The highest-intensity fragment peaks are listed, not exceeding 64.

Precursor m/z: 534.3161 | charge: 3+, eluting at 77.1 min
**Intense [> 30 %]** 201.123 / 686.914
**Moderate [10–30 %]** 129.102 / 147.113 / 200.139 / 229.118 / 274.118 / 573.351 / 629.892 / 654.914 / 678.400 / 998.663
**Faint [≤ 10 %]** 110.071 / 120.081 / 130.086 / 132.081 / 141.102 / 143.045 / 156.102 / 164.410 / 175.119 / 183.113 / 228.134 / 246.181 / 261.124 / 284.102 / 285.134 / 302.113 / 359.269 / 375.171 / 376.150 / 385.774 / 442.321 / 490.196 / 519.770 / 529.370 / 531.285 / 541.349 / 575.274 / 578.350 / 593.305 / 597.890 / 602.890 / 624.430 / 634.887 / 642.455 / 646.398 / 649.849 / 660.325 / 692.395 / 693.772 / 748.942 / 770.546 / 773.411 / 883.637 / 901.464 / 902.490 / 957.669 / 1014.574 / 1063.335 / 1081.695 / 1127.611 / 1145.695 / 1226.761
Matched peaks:
147.11  y1+ +K
246.18  y2+ +V
359.27  y3+ +L
529.37  y5+ +GL
642.46  y6+ +I
770.55  y7+ +K
385.77  y7++
883.64  y8+ +I
442.32  y8++
998.66  y9+ +D
1145.70  y10+ +M(+15.99)
573.35  y10++
629.89  y11++ +L
686.91  y12++ +N
229.12  b2+ +DL
129.10  y1-H2O+
130.09  y1-NH3+
1081.70  y10-CH4SO+
541.35  y10-CH4SO++
597.89  y11-CH4SO++
654.91  y12-CH4SO++
678.40  y12-NH3++
201.12  a2+
200.14  int. LN-CO
228.13  int. LN
261.12  int. LM(+15.99)
375.17  int. NLM(+15.99)
490.20  int. NLM(+15.99)D
Proposed peptides: {"DLNLM(+15.99)DIKIGLLVK": "strong, 85%", "DLNIM(+15.99)DIKIGLLVK": "very weak, 15%"}
Mass alone cannot separate the I and L versions.
Molecular formula: C72H129N17O21S; Calculated mass: 1599.9270 Da; Neutral mass: 1599.926 Da; Order not fixed by the main ion series: D1-L2, G10-L11

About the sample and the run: The material is from Homo sapiens. Which fragmentation method? HCD.